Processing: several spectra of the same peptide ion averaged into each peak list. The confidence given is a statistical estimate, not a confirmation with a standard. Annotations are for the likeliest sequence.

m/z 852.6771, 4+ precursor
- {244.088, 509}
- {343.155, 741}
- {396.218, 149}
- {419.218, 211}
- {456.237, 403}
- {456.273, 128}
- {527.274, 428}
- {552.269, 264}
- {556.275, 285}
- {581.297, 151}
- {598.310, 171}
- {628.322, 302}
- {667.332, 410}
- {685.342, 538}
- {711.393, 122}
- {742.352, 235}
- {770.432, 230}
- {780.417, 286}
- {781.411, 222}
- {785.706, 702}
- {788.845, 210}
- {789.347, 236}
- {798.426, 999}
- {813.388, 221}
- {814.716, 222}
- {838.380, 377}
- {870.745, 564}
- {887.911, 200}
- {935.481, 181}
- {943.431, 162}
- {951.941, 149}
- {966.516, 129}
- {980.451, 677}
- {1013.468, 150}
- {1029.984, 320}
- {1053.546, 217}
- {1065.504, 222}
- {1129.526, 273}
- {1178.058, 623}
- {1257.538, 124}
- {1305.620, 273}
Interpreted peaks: y4 (419.22), y5 (556.28), y6 (742.35), y7 (813.39), y9 (1013.47), y11 (1257.54), y14^2 (788.85), y15^2 (838.38), y16^2 (887.91), y17^2 (951.94), y18^2 (980.45), y19^2 (1029.98), y20^2 (1065.50), y22^2 (1129.53), y23^2 (1178.06), y23^3 (785.71), y24^3 (814.72), y26^2 (1305.62), y26^3 (870.75), b2 (244.09), b3 (343.16), b4 (456.24), b5 (527.27), b6 (628.32), b7 (685.34), b8 (798.43), b10 (966.52), b11 (1053.55), y17-17^2 (943.43), b7-18 (667.33), b8-18 (780.42), a8 (770.43), internal-PGAAV (396.22), b8-18+i (781.41), y14^2+i (789.35)
Peptide candidates: {"DQVIATGLPASPGAAVGQVVFTAEDAEAWHSQGK": 0.99}
Modified residues: none; Elemental formula: C150H231N41O50; Share of listed intensity explained: 92%; Bonds covered: 23 of 33; From protein: Pyruvate, phosphate dikinase 1, chloroplastic (PPDK1, P11155); Location: 463-496; Species: Zea mays

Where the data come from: Species: Zea mays. Fragmentation method: CID.